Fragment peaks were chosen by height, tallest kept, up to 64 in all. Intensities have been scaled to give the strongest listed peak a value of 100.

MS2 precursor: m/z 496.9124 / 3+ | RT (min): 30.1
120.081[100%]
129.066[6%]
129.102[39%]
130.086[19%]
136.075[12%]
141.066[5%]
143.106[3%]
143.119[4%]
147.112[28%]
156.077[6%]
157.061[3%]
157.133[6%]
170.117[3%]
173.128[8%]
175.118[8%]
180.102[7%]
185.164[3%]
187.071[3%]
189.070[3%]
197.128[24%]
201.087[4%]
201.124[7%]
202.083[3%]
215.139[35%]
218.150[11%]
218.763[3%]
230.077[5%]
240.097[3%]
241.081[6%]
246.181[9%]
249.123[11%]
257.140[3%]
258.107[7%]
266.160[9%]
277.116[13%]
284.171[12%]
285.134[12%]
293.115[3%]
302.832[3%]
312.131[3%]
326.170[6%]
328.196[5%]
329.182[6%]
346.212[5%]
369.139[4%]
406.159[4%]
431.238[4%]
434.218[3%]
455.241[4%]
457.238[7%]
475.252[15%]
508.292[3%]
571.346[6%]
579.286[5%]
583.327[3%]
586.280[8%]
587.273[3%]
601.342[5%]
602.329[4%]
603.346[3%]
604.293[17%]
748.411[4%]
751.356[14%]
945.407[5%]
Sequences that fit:
1) ISNDSSHFAVFHK (prob. 0.99)
Mods: none | Cleavages seen: 6 of 12 | Order not shown by the fragments: I1-S2, N3-H7, A9-V10
Peak annotations:
120.081[100%] (imm(F))
129.066[6%] (n/a)
129.102[39%] (y1-H2O)
130.086[19%] (y1-NH3)
136.075[12%] (n/a)
141.066[5%] (n/a)
143.106[3%] (n/a)
143.119[4%] (n/a)
147.112[28%] (y1)
156.077[6%] (n/a)
157.061[3%] (n/a)
157.133[6%] (n/a)
170.117[3%] (n/a)
173.128[8%] (a2)
175.118[8%] (n/a)
180.102[7%] (n/a)
185.164[3%] (n/a)
187.071[3%] (n/a)
189.070[3%] (n/a)
197.128[24%] (n/a)
201.087[4%] (n/a)
201.124[7%] (b2)
202.083[3%] (n/a)
215.139[35%] (n/a)
218.150[11%] (n/a)
218.763[3%] (n/a)
230.077[5%] (n/a)
240.097[3%] (n/a)
241.081[6%] (n/a)
246.181[9%] (n/a)
249.123[11%] (n/a)
257.140[3%] (y4-NH3++)
258.107[7%] (n/a)
266.160[9%] (y2-H2O)
277.116[13%] (n/a)
284.171[12%] (y2)
285.134[12%] (n/a)
293.115[3%] (n/a)
302.832[3%] (n/a)
312.131[3%] (internal SSH)
326.170[6%] (n/a)
328.196[5%] (n/a)
329.182[6%] (n/a)
346.212[5%] (n/a)
369.139[4%] (n/a)
406.159[4%] (n/a)
431.238[4%] (y3)
434.218[3%] (n/a)
455.241[4%] (internal HFAV)
457.238[7%] (n/a)
475.252[15%] (n/a)
508.292[3%] (n/a)
571.346[6%] (n/a)
579.286[5%] (n/a)
583.327[3%] (n/a)
586.280[8%] (n/a)
587.273[3%] (n/a)
601.342[5%] (y5)
602.329[4%] (n/a)
603.346[3%] (n/a)
604.293[17%] (n/a)
748.411[4%] (y6)
751.356[14%] (n/a)
945.407[5%] (n/a)

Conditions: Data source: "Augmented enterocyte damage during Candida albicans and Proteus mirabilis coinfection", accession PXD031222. The study covers Candida albicans and Proteus mirabilis HI4320. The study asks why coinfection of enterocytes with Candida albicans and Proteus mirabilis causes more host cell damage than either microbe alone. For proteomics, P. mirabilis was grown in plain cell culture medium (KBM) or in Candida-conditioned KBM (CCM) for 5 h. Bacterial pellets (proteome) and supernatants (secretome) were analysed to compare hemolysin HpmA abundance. Conditions of this sample: strain: HI4320; medium: KBM cell culture medium; treatment: none (unconditioned medium); time: 5 h. Digestion of the proteins employed trypsin. Instrument | Q Exactive HF.